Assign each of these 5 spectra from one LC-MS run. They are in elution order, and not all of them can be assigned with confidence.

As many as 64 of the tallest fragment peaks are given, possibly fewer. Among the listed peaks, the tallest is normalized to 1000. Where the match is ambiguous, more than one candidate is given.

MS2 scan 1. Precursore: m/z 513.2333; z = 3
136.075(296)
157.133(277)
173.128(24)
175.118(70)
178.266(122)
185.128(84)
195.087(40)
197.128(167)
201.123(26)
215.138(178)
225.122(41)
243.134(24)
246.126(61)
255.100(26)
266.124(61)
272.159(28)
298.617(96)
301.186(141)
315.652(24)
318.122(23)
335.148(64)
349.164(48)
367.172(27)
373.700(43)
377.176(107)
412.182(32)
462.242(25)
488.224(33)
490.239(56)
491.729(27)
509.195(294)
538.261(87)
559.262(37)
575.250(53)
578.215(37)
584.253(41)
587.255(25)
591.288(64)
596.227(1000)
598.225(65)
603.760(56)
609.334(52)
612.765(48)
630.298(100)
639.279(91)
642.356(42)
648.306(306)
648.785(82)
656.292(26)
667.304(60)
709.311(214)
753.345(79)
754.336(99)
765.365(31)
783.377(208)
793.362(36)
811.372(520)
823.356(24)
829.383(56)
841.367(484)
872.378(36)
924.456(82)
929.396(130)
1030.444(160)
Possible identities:
1. ELAGHTGYLSC[Propionamide]C[Carbamidomethyl]R	good
Modifications: propionamide on C11 and carbamidomethylation on C12; Share of listed intensity explained: 66%; Order not shown by the fragments: E1-L2
Peak labels:
- y4, 596.227
- b8-H2O, 811.372
- b7-H2O, 648.306
- immonium Y, 136.075
- y3, 509.195
- internal-LA-CO, 157.133
- y5, 709.311
- a2, 215.138
- y8, 1030.444
- y7, 929.396
- y4^2, 298.617
- y11-H2O^2, 639.279
- internal-LA, 185.128
- b9-H2O, 924.456
- y1, 175.118
- b6-H2O, 591.288
- y2, 335.148
- internal-AGH, 266.124
- b8, 829.383
- b5-H2O, 490.239
- y10-H2O^2, 603.760
- y9-H2O^2, 575.250
- y10^2, 612.765
- b2-H2O, 225.122
- y9^2, 584.253
- internal-GH, 195.087
- y4-H2O, 578.215
- y6, 872.378
- internal-AGHT, 367.172
- internal-LS, 201.123
- y3^2, 255.100
- internal-LS-CO, 173.128
- b2, 243.134
- y2-NH3, 318.122

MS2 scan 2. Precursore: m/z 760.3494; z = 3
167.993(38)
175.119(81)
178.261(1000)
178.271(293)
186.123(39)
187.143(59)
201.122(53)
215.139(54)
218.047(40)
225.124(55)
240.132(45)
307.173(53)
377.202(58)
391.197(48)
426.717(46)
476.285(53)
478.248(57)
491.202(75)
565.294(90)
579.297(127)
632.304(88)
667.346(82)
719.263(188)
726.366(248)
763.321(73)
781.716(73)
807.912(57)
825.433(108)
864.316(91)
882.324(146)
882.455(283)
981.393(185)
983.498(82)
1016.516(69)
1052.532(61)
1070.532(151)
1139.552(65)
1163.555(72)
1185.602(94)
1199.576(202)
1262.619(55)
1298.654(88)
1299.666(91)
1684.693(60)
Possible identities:
1. W[Dioxidation]GDAGAEYVVESTGVFTTTEK	fair
Peak labels:
- y8, 882.455
- y6, 726.366
- y11, 1199.576
- b7, 719.263
- b9, 981.393
- y10, 1070.532
- b8, 882.324
- y5, 579.297
- y7, 825.433
- y12 isotope, 1299.666
- b8-H2O, 864.316
- y12, 1298.654
- y9, 983.498
- y10-H2O, 1052.532
- y3, 377.202
- y4, 478.248

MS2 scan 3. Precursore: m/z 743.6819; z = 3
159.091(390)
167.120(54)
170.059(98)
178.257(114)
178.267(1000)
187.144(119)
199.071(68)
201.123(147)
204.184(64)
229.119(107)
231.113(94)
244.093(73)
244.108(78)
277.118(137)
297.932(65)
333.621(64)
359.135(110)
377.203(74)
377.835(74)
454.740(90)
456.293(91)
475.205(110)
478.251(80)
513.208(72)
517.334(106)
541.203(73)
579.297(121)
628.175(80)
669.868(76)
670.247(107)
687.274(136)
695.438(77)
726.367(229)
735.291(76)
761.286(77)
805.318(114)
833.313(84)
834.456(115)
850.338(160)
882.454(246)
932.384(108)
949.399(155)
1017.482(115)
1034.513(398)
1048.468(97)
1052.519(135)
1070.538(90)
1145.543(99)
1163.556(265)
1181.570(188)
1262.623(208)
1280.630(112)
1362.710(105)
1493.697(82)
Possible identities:
1. WGDAGAEYVVES[Dehydrated]TGVFTTTEK	tentative
2. WGDAGAEYVVEST[Dehydrated]GVFTTTEK	speculative
3. WGDAGAEYVVE[Dehydrated]STGVFTTTEK	speculative
Peak labels under the best match:
- y10-H2O, 1034.513
- immonium W, 159.091
- y11-H2O, 1163.556
- y8, 882.454
- y6, 726.367
- y12-H2O, 1262.623
- y11, 1181.570
- b8, 850.338
- b9, 949.399
- internal-VE-CO, 201.123
- b7, 687.274
- y10, 1052.519
- y5, 579.297
- y12, 1280.630
- b3, 359.135
- internal-VE, 229.119
- b10, 1048.468
- y4-NH3^2, 231.113
- y4, 478.251
- b2, 244.108
- y3, 377.203
- internal-GDA, 244.093
- internal-ES[Dehydrated], 199.071

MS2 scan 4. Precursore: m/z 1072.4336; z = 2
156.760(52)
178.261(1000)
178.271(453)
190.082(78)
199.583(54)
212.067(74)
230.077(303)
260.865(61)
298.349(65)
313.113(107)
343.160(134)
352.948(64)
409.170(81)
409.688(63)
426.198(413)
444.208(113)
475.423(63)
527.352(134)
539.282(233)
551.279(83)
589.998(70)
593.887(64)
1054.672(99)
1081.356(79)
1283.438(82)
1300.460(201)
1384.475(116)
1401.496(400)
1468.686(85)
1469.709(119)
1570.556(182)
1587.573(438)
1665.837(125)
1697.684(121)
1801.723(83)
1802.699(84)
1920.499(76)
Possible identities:
1. DNLTLWTSDQQDEEAGEGN with a sodium ion in place of a proton (+21.982 Da); the site is not settled	tentative
Peak labels:
- y14, 1587.573
- b4-H2O, 426.198
- y13, 1401.496
- b2, 230.077
- b5-H2O, 539.282
- y12, 1300.460
- y14-NH3, 1570.556
- b3, 343.160
- b14, 1697.684
- y13-NH3, 1384.475
- b4, 444.208
- y16, 1801.723
- y2, 190.082
- b2-H2O, 212.067

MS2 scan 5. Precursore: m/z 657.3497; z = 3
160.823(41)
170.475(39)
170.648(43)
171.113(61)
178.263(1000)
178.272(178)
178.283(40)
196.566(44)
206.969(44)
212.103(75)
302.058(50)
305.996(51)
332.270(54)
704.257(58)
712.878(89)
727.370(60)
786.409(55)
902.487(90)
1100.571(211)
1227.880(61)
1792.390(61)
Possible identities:
1. LGLDFPNLPYLIDGTH[Carbamidomethyl]K	speculative
2. LGLDFPNLPYLID[Carbamidomethyl]GTHK	speculative
Peak labels under the best match:
- y9, 1100.571
- y12^2, 712.878
- b2, 171.113
- y6, 727.370
- y13^2, 786.409

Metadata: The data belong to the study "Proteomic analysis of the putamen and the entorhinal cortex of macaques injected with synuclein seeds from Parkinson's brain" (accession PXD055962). Putamen and entorhinal cortex patches lysed in RIPA; 5 µg protein short SDS-PAGE, in-gel trypsin digestion, peptide extraction; label-free LC-MS/MS on Orbitrap Fusion Lumos. The peptides result from digestion with trypsin. How were the spectra acquired? On Orbitrap Fusion Lumos, using HCD.